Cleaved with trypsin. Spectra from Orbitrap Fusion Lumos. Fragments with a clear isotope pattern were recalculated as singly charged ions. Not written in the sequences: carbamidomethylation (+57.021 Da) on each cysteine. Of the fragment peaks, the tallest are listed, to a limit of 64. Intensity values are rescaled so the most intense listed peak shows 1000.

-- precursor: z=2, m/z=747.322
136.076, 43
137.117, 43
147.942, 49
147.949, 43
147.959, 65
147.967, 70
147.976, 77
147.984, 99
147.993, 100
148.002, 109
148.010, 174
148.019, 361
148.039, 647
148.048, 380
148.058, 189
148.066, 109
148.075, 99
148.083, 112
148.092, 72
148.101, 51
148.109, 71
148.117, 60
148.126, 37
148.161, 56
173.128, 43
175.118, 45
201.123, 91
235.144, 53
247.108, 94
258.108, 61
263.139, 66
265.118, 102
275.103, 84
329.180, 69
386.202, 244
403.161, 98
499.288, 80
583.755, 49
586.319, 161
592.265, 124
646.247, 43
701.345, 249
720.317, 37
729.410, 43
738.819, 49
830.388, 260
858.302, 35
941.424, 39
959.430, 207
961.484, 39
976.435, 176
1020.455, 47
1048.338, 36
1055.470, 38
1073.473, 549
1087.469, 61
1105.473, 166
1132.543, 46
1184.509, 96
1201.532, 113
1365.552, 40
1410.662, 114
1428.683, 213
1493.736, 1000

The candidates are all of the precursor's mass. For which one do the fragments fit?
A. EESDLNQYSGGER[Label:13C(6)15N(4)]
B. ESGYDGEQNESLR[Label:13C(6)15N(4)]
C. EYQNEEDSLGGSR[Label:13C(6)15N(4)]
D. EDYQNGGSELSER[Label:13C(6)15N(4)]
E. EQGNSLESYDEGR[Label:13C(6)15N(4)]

The answer is C, EYQNEEDSLGGSR[Label:13C(6)15N(4)]. In terms of matched b and y ions, the counts are 0 for A, 0 for B, 9 for C, 0 for D and 1 for E.

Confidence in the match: secure
Peak assignments: 136.08 imm Y | 265.12 a(2) | 275.10 b(2)-H2O | 329.18 y(3) | 386.20 y(4) | 403.16 b(3)-H2O | 499.29 y(5) | 586.32 y(6) | 592.27 y(11)-H2O(2+) | 646.25 b(5)-H2O | 701.35 y(7) | 830.39 y(8) | 941.42 y(9)-H2O | 959.43 y(9) | 1055.47 y(10)-H2O | 1073.47 y(10) | 1184.51 y(11)-NH3 | 1201.53 y(11)